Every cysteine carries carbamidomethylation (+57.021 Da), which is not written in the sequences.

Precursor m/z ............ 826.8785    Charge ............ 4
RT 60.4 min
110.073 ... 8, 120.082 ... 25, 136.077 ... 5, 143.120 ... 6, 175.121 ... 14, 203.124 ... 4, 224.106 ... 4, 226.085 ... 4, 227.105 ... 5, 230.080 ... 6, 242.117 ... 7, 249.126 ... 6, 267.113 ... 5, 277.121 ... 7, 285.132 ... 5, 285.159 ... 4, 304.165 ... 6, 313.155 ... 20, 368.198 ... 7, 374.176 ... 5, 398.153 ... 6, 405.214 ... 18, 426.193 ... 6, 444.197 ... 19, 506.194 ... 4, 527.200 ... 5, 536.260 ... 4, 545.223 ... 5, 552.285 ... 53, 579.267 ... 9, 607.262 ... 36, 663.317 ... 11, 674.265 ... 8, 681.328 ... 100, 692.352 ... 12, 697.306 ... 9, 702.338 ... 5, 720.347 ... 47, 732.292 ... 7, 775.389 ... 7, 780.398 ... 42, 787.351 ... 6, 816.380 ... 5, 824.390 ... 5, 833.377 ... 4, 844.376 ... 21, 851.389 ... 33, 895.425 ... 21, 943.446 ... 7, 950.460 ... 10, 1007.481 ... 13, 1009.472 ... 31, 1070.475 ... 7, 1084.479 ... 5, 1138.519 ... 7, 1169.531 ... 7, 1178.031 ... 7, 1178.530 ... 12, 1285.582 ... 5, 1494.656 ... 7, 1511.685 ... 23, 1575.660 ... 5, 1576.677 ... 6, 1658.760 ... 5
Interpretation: PSGAMYLMVGIEMEHFPEFENDVEFTER (0.99)
Formula: C147H214N34O47S3 | Monoisotopic mass: 3303.4563 Da | Explained intensity: 84% | Bonds covered: 20 of 27 | Species: Homo sapiens | Observed mass: 3303.485 Da | Residues whose order the peaks leave open: P1-G3, I11-H15, P17-E18
Peak annotations: 175.12 is y1, 304.17 is y2, 405.21 is y3, 552.29 is y4, 681.33 is y5, 780.40 is y6, 895.43 is y7, 1009.47 is y8, 1138.52 is y9, 1285.58 is y10, 1511.69 is y12, 1658.76 is y13, 1178.03 is y19++, 242.12 is b3, 313.16 is b4, 444.20 is b5, 607.26 is b6, 720.35 is b7, 851.39 is b8, 950.46 is b9, 1007.48 is b10, 663.32 is y5-H2O, 1494.66 is y12-NH3, 224.11 is b3-H2O, 702.34 is b7-H2O, 833.38 is b8-H2O, 285.16 is a4, 579.27 is a6, 692.35 is a7, 227.11 is int PE, 230.08 is int ND, 249.13 is int FT, 267.11 is int EH, 277.12 is int EF, 374.18 is int IEM, 398.15 is int MEH, 506.19 is int FEND, 527.20 is int EMEH, 545.22 is int MEHF, 732.29 is int PEFEND, 110.07 is immonium H, 120.08 is immonium F, 136.08 is immonium Y, 1178.53 is y19++ M+1

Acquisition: Species: Homo sapiens. Digested with trypsin. The fragmentation method was HCD.